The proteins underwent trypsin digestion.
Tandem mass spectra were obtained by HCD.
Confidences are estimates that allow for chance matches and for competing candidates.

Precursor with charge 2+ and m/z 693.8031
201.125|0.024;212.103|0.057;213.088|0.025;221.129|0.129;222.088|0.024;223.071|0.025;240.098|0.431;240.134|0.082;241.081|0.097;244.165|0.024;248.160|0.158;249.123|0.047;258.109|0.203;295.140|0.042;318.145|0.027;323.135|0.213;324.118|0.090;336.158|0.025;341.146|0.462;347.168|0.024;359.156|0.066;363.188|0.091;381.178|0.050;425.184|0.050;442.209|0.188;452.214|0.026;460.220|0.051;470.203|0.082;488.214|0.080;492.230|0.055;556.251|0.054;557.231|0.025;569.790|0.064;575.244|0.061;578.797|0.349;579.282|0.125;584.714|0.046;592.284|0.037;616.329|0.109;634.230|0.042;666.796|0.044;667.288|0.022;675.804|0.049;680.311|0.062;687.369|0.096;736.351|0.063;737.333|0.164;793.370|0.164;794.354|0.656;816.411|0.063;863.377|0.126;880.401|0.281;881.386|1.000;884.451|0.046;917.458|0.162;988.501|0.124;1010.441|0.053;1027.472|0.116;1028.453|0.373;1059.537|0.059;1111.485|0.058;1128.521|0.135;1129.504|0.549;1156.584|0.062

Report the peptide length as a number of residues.
Residues: 13.

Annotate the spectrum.
881.386 [y9]; 794.354 [y8]; 1129.504 [y11]; 341.146 [b3-H2O]; 240.098 [b2-H2O]; 1028.453 [y10]; 258.109 [b2]; 737.333 [y7]; 248.160 [y2]; 221.129 [internal-TF-CO]; 863.377 [y9-H2O]; 241.081 [b2-NH3]; 363.188 [y3]; 488.214 [b4-H2O]; 359.156 [b3]; 680.311 [y6]; 575.244 [b5-H2O]; 1111.485 [y11-H2O]; 492.230 [y4]; 556.251 [y11-H2O²⁺]; 1010.441 [y10-H2O]; 249.123 [internal-TF]; 318.145 [internal-TFS-H2O]; 336.158 [internal-TFS]

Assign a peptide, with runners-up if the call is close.
  EQTFSGGTSQ(+0.98)DTK, 0.99

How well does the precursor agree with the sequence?
A theoretical m/z of 693.8046 puts the error at -2.2 ppm.

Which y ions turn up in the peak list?
y2, y3, y4, y6, y7, y8, y9, y10 and y11.

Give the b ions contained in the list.
b2 and b3.

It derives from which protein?
Thyroid hormone receptor-associated protein 3 (THRAP3, Q9Y2W1), residues 203 to 215.